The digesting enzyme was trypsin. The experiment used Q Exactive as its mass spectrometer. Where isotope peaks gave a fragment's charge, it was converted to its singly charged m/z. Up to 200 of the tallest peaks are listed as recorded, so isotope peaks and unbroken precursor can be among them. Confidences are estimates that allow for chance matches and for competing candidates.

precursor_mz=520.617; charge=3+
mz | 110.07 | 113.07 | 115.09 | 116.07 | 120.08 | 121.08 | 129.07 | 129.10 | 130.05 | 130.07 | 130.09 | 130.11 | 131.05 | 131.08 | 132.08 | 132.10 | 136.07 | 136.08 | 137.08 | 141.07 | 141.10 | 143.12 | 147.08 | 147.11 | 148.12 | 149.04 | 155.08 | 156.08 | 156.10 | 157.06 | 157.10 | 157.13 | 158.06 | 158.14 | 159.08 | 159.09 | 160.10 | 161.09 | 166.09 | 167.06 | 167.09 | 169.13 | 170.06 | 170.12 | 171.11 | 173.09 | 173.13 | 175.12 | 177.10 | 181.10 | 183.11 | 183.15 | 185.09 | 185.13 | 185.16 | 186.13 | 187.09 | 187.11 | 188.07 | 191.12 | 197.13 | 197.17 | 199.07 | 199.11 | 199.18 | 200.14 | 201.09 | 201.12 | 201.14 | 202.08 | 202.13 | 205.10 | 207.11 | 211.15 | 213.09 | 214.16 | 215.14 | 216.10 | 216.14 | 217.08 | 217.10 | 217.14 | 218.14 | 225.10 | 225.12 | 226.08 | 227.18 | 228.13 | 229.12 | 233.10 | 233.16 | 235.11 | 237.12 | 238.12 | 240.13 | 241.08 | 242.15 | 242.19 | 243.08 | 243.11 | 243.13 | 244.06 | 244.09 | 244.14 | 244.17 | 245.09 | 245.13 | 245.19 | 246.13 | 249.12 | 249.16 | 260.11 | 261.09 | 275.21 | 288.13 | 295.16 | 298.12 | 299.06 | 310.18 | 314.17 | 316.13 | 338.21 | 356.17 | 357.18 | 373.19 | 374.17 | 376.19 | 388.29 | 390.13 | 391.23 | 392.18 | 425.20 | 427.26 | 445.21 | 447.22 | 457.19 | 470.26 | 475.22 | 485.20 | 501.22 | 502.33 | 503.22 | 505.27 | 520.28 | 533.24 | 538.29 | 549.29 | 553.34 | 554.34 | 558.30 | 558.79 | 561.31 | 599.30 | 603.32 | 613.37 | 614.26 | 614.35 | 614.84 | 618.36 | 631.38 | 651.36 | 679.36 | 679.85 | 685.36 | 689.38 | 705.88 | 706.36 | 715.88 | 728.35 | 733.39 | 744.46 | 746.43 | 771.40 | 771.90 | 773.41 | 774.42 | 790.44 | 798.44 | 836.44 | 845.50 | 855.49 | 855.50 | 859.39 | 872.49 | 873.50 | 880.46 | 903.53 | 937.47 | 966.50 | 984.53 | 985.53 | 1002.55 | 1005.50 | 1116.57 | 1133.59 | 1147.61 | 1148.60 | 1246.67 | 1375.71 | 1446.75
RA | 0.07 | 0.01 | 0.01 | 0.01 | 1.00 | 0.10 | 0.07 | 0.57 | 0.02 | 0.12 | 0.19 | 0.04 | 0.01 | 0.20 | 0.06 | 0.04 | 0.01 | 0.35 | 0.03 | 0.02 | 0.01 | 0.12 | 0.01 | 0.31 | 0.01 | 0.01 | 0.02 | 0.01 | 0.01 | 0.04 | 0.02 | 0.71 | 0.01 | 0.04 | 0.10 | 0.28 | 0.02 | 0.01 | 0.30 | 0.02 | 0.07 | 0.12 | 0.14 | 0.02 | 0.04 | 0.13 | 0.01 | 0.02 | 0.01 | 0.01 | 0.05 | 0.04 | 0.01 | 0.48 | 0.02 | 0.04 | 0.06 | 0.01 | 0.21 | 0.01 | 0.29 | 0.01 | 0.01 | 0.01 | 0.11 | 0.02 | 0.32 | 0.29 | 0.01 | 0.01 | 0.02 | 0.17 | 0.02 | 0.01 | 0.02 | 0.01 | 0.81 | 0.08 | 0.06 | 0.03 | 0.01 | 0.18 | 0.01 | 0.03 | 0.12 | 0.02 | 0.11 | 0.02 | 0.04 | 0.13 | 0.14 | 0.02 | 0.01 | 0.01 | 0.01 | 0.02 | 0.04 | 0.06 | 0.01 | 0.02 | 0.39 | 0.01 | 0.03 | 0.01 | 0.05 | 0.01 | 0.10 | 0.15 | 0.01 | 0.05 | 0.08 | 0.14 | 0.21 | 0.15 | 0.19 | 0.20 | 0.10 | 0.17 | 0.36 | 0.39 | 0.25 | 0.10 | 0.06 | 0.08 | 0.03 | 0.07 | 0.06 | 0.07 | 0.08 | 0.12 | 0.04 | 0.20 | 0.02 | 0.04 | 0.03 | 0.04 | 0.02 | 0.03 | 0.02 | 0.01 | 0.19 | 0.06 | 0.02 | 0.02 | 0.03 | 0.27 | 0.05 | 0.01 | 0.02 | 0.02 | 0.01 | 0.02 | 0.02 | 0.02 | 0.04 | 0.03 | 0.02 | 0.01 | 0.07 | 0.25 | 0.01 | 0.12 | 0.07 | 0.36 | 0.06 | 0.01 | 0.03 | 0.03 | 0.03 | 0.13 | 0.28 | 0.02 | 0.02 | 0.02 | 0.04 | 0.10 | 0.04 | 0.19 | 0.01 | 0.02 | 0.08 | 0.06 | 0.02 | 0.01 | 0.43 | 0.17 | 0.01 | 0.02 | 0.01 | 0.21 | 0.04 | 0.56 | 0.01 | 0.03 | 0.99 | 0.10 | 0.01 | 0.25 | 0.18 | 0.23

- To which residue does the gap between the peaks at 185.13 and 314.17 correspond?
  For a gap of 129.04, the match is glutamate (E), with residue mass 129.04.

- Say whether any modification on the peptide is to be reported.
  The answer is no.

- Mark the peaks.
  147.11 (y1), 275.21 (y2), 388.29 (y3), 502.33 (y4), 631.38 (y5), 744.46 (y6), 873.50 (y7), 1002.55 (y8), 1133.59 (y9), 1246.67 (y10), 1375.71 (y11), 1446.75 (y12), 185.13 (b2), 314.17 (b3), 427.26 (b4), 558.30 (b5), 129.10 (y1-H2O), 130.09 (y1-NH3), 613.37 (y5-H2O), 614.35 (y5-NH3), 855.50 (y7-H2O), 984.53 (y8-H2O), 558.79 (y9-NH3^2), 679.36 (y11-H2O^2), 157.13 (a2), 356.17 (int EIM-H2O), 357.18 (int LEN), 374.17 (int EIM), 390.13 (int MEE), 445.21 (int AEIM), 470.26 (int LENL), 501.22 (int EELE), 503.22 (int EIME), 148.12 (y1 13C), 158.14 (a2 13C), 186.13 (b2 13C)

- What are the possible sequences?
  - LAEIMEELENLKK: confident